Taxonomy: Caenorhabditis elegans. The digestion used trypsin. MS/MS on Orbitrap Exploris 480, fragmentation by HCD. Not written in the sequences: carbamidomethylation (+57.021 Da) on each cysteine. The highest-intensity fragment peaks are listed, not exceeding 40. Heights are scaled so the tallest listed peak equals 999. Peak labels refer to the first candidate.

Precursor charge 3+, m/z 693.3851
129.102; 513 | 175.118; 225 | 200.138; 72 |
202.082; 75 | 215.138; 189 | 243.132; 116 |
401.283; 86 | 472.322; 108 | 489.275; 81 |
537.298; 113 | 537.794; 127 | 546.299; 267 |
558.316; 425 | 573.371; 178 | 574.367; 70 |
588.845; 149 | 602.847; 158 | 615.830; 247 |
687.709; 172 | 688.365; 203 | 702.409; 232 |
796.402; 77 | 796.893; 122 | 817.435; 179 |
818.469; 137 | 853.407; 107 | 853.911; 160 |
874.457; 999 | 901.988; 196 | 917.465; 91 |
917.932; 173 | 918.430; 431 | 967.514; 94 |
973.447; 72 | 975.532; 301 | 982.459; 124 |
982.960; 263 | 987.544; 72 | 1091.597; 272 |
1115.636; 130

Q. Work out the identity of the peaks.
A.
175.118 → y1+ +R
401.283 → y3+ +IL
472.322 → y4+ +A
573.371 → y5+ +T
702.409 → y6+ +E
817.435 → y7+ +D
874.457 → y8+ +G
987.544 → y9+ +I
901.988 → y16++
975.532 → y17++ +F
489.275 → b8++
1091.597 → b9+ +N
546.299 → b9++
602.847 → b10++ +I
537.298 → b9-H2O++
537.794 → b9-NH3++
687.709 → precursor-NH3+++
202.082 → internal-SN
215.138 → internal-LT

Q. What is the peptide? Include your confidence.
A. KFFRPLTSNIGDETAILR (near certain)

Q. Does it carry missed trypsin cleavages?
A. 1 found, after K1.

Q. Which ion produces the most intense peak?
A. Identity of m/z 874.457: y8+ - the last 8 residues (GDETAILR), charge 1+.

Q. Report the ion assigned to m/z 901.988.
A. The signal at m/z 901.988 corresponds to y16++, namely the last 16 residues (FRPLTSNIGDETAILR), charge 2+.

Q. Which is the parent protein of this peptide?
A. Mediator of RNA polymerase II transcription subunit 23 (sur-2, Q10669), residues 44 to 61.